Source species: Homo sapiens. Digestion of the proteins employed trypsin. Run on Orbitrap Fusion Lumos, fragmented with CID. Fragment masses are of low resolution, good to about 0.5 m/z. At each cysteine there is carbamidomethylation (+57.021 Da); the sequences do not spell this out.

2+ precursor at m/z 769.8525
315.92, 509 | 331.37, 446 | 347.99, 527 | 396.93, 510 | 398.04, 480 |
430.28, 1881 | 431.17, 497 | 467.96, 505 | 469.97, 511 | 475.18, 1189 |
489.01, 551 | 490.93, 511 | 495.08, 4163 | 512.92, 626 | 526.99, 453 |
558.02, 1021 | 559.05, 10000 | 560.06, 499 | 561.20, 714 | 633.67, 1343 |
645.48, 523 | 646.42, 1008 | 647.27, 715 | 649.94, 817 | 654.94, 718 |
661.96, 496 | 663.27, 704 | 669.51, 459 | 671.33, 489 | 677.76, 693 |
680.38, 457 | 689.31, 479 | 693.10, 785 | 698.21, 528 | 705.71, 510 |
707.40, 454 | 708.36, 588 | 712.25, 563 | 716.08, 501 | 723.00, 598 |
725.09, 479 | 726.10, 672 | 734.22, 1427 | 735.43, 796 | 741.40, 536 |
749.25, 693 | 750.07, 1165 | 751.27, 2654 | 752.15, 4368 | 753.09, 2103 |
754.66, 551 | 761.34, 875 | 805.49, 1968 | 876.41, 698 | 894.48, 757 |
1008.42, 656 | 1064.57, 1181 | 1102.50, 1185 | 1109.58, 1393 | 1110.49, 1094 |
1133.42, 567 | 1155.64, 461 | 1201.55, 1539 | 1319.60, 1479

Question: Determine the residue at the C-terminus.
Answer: Asparagine [N].

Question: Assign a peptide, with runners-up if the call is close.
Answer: VMPFSTACNTPLSN
Conf.: 99%

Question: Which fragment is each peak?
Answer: y4 = 430.28; y4 isotope = 431.17; b4 = 475.18; b6 = 663.27; b7 = 734.22; y7 = 805.49; b8 = 894.48; b9 = 1008.42; y10 = 1064.57; b10 = 1109.58; b10 isotope = 1110.49; b12 = 1319.60

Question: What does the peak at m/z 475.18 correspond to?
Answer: The identity of the m/z 475.18 peak is b4: the first 4 residues (VMPF), charge 1+.

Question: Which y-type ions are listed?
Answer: y4, y7 and y10.

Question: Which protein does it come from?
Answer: Isoleucine--tRNA ligase, cytoplasmic (IARS1, P41252), residues 178 to 191.